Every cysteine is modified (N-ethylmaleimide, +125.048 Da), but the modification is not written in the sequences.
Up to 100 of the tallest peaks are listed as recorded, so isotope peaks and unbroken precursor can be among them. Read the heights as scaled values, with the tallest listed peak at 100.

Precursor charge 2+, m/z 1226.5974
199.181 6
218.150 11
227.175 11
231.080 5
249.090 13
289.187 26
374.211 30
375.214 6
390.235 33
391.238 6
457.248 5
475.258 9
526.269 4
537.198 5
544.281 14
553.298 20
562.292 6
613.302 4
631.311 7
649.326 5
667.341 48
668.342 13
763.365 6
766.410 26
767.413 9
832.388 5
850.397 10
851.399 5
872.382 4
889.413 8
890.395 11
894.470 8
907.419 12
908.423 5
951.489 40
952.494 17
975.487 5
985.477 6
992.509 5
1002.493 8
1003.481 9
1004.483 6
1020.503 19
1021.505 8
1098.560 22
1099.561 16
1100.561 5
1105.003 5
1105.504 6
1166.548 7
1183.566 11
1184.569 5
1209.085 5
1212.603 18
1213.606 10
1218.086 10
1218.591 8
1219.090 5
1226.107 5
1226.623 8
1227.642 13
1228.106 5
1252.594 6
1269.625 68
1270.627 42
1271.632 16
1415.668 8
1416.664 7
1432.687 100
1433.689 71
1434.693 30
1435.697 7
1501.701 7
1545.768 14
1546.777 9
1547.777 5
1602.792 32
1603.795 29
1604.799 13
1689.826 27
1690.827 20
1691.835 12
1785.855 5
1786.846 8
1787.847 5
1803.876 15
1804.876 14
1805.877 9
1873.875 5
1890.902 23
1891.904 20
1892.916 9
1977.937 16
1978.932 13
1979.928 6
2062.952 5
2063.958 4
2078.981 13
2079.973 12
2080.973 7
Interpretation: IIM[+15.9949]TSSNSGIYGNFGQVNYTAAK
Reliability: secure
Monoisotopic mass: 2451.1740 Da
Mass error: +2.5 ppm
Share of listed intensity explained: 95%
Cleavages seen: 20 of 22
Measured neutral mass: 2451.180 Da
Residues the ladder does not order: A22-K23
Peak assignments: 1432.687 y13, 1433.689 y13 iso1, 1269.625 y12, 667.341 y6, 1270.627 y12 iso1, 951.489 y9, 390.235 y4, 1602.792 y15, 1434.693 y13 iso2, 374.211 b3, 1603.795 y15 iso1, 1689.826 y16, 766.410 y7, 289.187 y3, 1890.902 y18, 1098.560 y10, 1690.827 y16 iso1, 1891.904 y18 iso1, 553.298 y5, 1020.503 b10, 1212.603 y11, 952.494 y9 iso1, 1977.937 y19, 1271.632 y12 iso2, 1099.561 y10 iso1, 1803.876 y17, 544.281 b5-H2O, 1804.876 y17 iso1, 1545.768 y14, 1604.799 y15 iso2, 668.342 y6 iso1, 249.090 M[+15.9949]T internal, 1978.932 y19 iso1, 2078.981 y20, 907.419 b9, 2079.973 y20 iso1, 1691.835 y16 iso2, 1183.566 b11, 890.395 b9-NH3, 218.150 y2, 227.175 b2, 1218.086 p-NH3²⁺, 850.397 b8, 1213.606 y11 iso1, 1805.877 y17 iso2, 1003.481 b10-NH3, 767.413 y7 iso1, 475.258 b4, 1892.916 y18 iso2, 1546.777 y14 iso1, 1021.505 b10 iso1, 1786.846 y17-NH3, 1218.591 p-NH3²⁺ iso1, 889.413 b9-H2O, 894.470 y8, 1002.493 b10-H2O, 1415.668 y13-NH3, 2080.973 y20 iso2, 1501.701 b14, 631.311 b6-H2O, 1435.697 y13 iso3, 1166.548 b11-NH3, 1416.664 y13-NH3 iso1, 199.181 a2, 763.365 b7, 562.292 b5, 375.214 b3 iso1, 1105.504 y21-NH3²⁺ iso1, 391.238 y4 iso1, 1252.594 y12-NH3, 1979.928 y19 iso2, 1004.483 b10-NH3 iso1, 1100.561 y10 iso2, 908.423 b9 iso1, 2062.952 b19, 992.509 a10, 832.388 b8-H2O, 1787.847 y17-NH3 iso1, 1873.875 y18-NH3, 1785.855 b17, 851.399 b8 iso1, 649.326 b6, 1219.090 p-NH3²⁺ iso2, 1184.569 b11 iso1, 231.080 M[+15.9949]T-H2O internal, 1547.777 y14 iso2, 457.248 b4-H2O, 1105.003 y21-NH3²⁺, 2063.958 b19 iso1

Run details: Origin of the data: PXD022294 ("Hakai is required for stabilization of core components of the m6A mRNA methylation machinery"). Sample species: Drosophila melanogaster. Conditions of this sample: strain: S2R+; material: cells; silac mix: Hakai knockdown (heavy) vs lacZ control knockdown (light), forward. Digested with trypsin. The instrument was Q Exactive Plus, and the fragmentation method was HCD.